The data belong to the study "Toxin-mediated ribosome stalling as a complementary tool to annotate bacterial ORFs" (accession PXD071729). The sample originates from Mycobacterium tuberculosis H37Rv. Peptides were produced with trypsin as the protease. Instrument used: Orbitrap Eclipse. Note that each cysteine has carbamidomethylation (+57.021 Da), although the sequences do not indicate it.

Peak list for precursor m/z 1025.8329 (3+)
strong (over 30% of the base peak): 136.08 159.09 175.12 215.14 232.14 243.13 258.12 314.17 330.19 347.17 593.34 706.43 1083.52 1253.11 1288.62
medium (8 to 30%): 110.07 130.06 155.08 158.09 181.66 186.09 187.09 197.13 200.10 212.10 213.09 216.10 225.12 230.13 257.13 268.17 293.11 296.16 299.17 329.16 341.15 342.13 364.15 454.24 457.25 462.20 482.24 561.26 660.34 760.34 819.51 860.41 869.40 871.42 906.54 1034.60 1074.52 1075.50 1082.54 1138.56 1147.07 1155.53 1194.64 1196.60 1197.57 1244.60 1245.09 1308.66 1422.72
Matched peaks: immonium Y (136.08); y1-17 (158.09); immonium W (159.09); y1 (175.12); int(PD) (213.09); a2 (215.14); int(QS) (216.10); b2-18 (225.12); int(AW-28) (230.13); b2 (243.13); int(AW) (258.12); b3-18 (296.16); b3 (314.17); int(AWA) (329.16); int(PDE) (342.13); b4-18 (482.24); y5 (593.34); y6 (706.43); y7 (819.51); y8 (906.54); y9 (1034.60); y18^2+ (1082.54); y19-17^2+ (1138.56); y19^2+ (1147.07); y10 (1194.64); y21-17^2+ (1244.60); y21-17^2+ 13C (1245.09); y21^2+ (1253.11); y22^2+ (1288.62); y12 (1422.72)
What it could be: {"ELAWAPDEIREEVDNNCQSILGYVVR": "99%"}
Error: +0.0 ppm | Intensity explained: 54% | Cleavages seen: 14 of 25 | Protein's organism: Mycobacterium tuberculosis | Observed mass: 3074.477 Da